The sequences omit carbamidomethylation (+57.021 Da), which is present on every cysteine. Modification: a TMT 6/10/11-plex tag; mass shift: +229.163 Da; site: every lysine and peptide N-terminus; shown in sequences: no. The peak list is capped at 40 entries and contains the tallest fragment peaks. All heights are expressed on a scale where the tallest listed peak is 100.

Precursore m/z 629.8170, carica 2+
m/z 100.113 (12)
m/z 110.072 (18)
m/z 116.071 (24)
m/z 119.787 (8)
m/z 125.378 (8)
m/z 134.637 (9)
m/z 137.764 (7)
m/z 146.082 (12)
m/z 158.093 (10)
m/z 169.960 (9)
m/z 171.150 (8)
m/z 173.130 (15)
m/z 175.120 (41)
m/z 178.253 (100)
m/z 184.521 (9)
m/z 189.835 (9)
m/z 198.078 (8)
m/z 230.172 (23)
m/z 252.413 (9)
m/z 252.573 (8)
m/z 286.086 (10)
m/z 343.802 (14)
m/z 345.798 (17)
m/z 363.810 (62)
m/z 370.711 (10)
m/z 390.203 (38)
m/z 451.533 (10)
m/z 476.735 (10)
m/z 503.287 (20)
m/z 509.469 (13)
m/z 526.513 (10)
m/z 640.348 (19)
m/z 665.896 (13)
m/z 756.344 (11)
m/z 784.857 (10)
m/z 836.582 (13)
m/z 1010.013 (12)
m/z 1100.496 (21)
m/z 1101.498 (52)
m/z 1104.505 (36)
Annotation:
175.120 y1
756.344 y6
390.203 b1
503.287 b2
640.348 b3
158.093 y1-NH3
476.735 b6-NH3++
110.072 imm H
230.172 intact tag
Call: CIHQNSDR (95%)
PTMs: only the fixed ones
Monoisotopic mass: 1257.6087 Da
Precursor mass error: +8.5 ppm
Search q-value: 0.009
Species: Desulfitobacterium hafniense
Observed mass: 1257.619 Da
Order not shown by the fragments: Q4-D7

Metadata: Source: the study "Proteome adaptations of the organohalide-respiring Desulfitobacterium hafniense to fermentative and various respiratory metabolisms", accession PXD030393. Sample source (organism): Desulfitobacterium hafniense DCB-2. Recorded for this sample: strain: DCB-2; material: cells; extract: OFF-Gel peptide fraction; fraction: 09. The proteins underwent trypsin digestion. Instrument: Orbitrap Fusion Lumos; fragmentation: HCD.